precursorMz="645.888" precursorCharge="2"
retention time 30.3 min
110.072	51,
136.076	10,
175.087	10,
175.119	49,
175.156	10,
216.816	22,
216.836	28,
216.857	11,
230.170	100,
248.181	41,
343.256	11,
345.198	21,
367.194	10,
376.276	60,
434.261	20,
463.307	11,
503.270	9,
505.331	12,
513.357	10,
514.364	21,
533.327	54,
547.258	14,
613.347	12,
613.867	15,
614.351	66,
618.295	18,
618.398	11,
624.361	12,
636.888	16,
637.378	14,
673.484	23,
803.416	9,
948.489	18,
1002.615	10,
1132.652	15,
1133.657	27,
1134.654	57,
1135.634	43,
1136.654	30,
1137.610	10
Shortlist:
  [+229.1629]-GSEDALLK[+229.1629]	good, 90%
Modifications: a TMT 6/10/11-plex tag on the N-terminus and a TMT 6/10/11-plex tag on K8; Monoisotopic mass: 1289.7597 Da; Share of listed intensity explained: 24%; Backbone bonds with an ion: 3 of 7; From protein: Serum response factor-binding protein 1 (Srfbp1, Q66H19); Protein positions: 53-60; Observed mass: 1289.761 Da; Stretches of unproven order: G1-E3, A5-L7
Peak annotations: cleaved tag at 230.17; y1 at 376.28; y4 at 673.48; b4 at 618.30; precursor-H2O++ at 636.89; precursor-NH3++ at 637.38; b3 at 503.27

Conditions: The sample was obtained from Rattus norvegicus. Sample details: material: adenohypophysis; multiplexed conditions: negative control and GnRH (gonadorelin) treated. Digest: trypsin. Instrument: Q Exactive HF (fragmentation by HCD).